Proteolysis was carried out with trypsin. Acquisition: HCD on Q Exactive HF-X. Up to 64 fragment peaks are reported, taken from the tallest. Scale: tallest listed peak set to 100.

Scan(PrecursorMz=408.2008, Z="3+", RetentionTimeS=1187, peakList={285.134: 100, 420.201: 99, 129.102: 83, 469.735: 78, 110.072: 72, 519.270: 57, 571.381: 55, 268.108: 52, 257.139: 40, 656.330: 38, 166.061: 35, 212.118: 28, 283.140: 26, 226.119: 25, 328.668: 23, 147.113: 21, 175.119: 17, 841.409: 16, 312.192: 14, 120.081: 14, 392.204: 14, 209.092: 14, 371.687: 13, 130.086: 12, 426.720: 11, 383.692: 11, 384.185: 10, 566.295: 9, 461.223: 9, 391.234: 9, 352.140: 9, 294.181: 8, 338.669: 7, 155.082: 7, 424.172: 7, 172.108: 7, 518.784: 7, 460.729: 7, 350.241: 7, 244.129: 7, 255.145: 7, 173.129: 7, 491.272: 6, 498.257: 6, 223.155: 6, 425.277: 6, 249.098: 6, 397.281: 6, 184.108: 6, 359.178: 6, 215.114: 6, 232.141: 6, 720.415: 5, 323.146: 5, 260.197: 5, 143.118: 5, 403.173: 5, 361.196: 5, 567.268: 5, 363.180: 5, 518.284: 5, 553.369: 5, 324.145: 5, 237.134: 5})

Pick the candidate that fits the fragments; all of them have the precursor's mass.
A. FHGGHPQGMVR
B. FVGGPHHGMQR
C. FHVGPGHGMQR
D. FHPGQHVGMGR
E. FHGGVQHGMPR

D = FHPGQHVGMGR. Matched b and y fragment ions: 3 for A, 1 for B, 4 for C, 11 for D and 4 for E.

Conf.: near certain
Assignments: b2 285.134; y4 420.201; y9(2+) 469.735; imm. H 110.072; y5 519.270; a2 257.139; y6 656.330; int(PGQ) 283.140; y6(2+) 328.668; y1 175.119; y8 841.409; imm. F 120.081; y7-NH3(2+) 384.185; y9-NH3(2+) 461.223; int(PG) 155.082; y10(3+) 359.178; y2-NH3 215.114; y2 232.141; int(GQH) 323.146; y4-NH3 403.173; b5 567.268; y3 363.180; int(HV) 237.134